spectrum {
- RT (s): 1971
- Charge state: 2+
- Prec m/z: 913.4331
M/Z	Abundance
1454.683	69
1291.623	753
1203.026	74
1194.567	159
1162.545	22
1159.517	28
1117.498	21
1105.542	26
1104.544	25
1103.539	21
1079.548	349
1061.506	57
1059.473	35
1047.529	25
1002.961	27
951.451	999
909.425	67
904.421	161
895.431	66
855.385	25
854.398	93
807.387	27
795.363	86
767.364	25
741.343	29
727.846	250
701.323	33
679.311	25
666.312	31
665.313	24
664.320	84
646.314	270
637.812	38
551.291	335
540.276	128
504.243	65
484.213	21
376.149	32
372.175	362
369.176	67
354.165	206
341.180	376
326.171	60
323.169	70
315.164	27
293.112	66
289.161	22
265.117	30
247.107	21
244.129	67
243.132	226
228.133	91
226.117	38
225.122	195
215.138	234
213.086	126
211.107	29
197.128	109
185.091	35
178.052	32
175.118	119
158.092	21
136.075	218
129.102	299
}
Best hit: ELEYPDKPSTDYNVR (confidence 0.99)
Theoretical neutral mass: 1824.8530 Da
Cleavages seen: 11 of 14
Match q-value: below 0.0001
Organism: Phaeodactylum tricornutum
Precursor neutral mass: 1824.852 Da
Identified fragments:
ion	m/z
Y immonium	136.075
y1-NH3	158.092
y1	175.118
internal PS	185.091
internal PD	213.086
a2	215.138
b2-H2O	225.122
b2	243.132
internal DK	244.129
internal EY-CO	265.117
internal EY	293.112
internal PDK	341.180
b3-H2O	354.165
b3	372.175
internal YPD	376.149
internal YPDK	504.243
y9++	540.276
y4	551.291
y11++	646.314
y5	666.312
y12++	727.846
y6	767.364
y7	854.398
prec-H2O++	904.421
y8	951.451
y9	1079.548
y10	1194.567
y11	1291.623
y12	1454.683

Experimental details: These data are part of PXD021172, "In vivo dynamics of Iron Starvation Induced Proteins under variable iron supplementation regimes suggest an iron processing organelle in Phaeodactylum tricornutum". Sample from Phaeodactylum tricornutum. Proteolysis: trypsin. The data come from Q Exactive Plus.